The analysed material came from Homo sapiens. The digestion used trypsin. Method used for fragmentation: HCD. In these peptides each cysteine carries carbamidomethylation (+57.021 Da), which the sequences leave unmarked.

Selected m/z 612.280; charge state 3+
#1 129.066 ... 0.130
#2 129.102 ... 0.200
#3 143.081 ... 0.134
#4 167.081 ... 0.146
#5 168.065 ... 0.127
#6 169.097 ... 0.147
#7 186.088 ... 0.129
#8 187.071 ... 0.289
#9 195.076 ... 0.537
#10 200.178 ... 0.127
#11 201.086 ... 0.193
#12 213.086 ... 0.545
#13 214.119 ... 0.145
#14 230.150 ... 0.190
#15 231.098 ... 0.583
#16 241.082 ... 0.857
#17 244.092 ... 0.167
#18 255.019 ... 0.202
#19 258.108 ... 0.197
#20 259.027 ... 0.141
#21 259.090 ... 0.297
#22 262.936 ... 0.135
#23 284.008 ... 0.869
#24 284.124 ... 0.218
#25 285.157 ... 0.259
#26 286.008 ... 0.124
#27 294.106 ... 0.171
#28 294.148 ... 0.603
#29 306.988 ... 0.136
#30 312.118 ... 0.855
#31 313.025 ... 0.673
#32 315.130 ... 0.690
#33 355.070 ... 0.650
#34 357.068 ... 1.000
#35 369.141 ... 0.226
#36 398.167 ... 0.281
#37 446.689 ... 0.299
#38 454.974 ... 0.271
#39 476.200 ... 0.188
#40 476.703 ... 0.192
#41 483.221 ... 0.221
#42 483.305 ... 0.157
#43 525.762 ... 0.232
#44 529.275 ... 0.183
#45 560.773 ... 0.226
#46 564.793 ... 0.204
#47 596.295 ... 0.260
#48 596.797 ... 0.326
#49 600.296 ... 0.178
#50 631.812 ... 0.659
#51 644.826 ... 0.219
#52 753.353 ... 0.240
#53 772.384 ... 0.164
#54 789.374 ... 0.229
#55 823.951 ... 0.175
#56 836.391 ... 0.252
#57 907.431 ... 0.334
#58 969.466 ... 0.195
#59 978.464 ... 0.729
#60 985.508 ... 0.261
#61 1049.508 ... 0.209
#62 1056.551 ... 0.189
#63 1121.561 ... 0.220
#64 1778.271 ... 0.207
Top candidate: EEAGGEAAAAAAAERGEM[Oxidation]K
Confidence: confident, 99%
Other contenders: none close
Elemental formula: C72H119N23O31S; Calculated mass: 1833.8163 Da; Backbone bonds with an ion: 10 of 18; Source protein: AT-rich interactive domain-containing protein 1A (ARID1A, O14497); Residues: 33-51; Taxon: Homo sapiens; Measured neutral mass: 1833.818 Da
Peak identities: 129.10 is y1-18; 186.09 is int. AGG; 214.12 is int. AAA; 230.15 is y2-64; 231.10 is a2; 241.08 is b2-18; 244.09 is int. GGE; 258.11 is int. EAG; 259.09 is b2; 285.16 is int. AAAA; 294.15 is y2; 312.12 is b3-18; 315.13 is int. EAGG; 369.14 is b4-18; 560.77 is y11(2+); 596.30 is y12(2+); 596.80 is y12(2+) isotope; 631.81 is y13(2+); 753.35 is y16(2+); 836.39 is y7; 907.43 is y8; 978.46 is y9; 985.51 is y10-64; 1049.51 is y10